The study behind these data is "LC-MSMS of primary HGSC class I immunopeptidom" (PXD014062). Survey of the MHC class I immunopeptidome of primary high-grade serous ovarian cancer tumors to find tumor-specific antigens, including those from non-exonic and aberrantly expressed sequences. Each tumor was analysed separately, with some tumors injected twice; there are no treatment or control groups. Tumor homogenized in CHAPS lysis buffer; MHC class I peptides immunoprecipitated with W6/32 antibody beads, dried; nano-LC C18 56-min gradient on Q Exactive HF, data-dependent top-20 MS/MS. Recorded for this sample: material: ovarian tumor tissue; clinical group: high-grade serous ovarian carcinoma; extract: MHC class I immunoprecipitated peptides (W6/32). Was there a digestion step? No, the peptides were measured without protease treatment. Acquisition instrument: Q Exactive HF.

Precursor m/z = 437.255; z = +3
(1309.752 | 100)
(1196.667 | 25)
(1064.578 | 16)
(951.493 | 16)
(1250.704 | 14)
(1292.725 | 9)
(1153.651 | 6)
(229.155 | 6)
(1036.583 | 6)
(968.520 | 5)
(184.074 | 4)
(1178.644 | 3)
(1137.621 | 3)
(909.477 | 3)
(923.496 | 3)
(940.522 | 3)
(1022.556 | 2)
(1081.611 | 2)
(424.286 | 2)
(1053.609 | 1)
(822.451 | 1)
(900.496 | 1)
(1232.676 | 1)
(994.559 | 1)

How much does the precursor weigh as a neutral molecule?
It comes to 1308.743 Da, via (m/z − 1.00728) × 3.

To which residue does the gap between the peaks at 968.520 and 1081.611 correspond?
The spacing of 113.091 matches leucine or isoleucine (L/I), whose residue mass is 113.084.

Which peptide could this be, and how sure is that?
* RPRSWRELPL	firm

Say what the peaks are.
y2 229.155, y7 900.496, y9 1153.651, b7 968.520, b8 1081.611, b6-NH3 822.451, b7-NH3 951.493, b8-NH3 1064.578, a7 940.522, a8 1053.609, p 1309.752

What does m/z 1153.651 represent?
Ion: y9. m/z: 1153.651. Corresponds to the last 9 residues (PRSWRELPL), charge 1+.